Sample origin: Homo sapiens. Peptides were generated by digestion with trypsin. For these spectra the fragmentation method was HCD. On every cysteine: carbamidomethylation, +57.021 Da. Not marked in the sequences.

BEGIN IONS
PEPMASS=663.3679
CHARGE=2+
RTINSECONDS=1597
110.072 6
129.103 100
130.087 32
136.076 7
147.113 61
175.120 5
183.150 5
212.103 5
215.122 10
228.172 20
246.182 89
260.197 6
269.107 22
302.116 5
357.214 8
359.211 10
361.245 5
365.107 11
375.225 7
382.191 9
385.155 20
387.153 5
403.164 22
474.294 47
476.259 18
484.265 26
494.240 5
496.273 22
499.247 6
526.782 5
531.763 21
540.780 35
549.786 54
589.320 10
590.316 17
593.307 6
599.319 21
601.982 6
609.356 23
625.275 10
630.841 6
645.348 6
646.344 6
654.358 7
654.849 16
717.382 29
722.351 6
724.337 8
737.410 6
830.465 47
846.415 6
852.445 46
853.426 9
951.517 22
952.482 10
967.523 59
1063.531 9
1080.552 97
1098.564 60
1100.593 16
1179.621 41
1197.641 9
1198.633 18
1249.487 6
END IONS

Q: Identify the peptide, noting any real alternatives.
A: KVMHLQDVEVK
Confidence: 99%

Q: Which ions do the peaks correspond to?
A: y1 = 147.113; y2 = 246.182; y3 = 375.225; y4 = 474.294; y5 = 589.320; y6 = 717.382; y7 = 830.465; y8 = 967.523; y8²⁺ = 484.265; y9 = 1098.564; y9²⁺ = 549.786; y10 = 1197.641; y10²⁺ = 599.319; b2 = 228.172; b3 = 359.211; b4 = 496.273; b5 = 609.356; b6 = 737.410; b7 = 852.445; b8 = 951.517; b8²⁺ = 476.259; b9 = 1080.552; b9²⁺ = 540.780; b10 = 1179.621; b10²⁺ = 590.316; y1-H2O = 129.103; y1-NH3 = 130.087; y3-H2O = 357.214; b9-NH3 = 1063.531; precursor-H2O²⁺ = 654.358; precursor-NH3²⁺ = 654.849; int(MH) = 269.107; int(MHL) = 382.191; int(HLQD) = 494.240; imm. H = 110.072

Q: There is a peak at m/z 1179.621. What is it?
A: The ion at m/z 1179.621 is b10, corresponding to the first 10 residues (KVMHLQDVEV), charge 1+.

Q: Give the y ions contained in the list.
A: y1, y2, y3, y4, y5, y6, y7, y8, y9 and y10.

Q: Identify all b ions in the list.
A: b2, b3, b4, b5, b6, b7, b8, b9 and b10.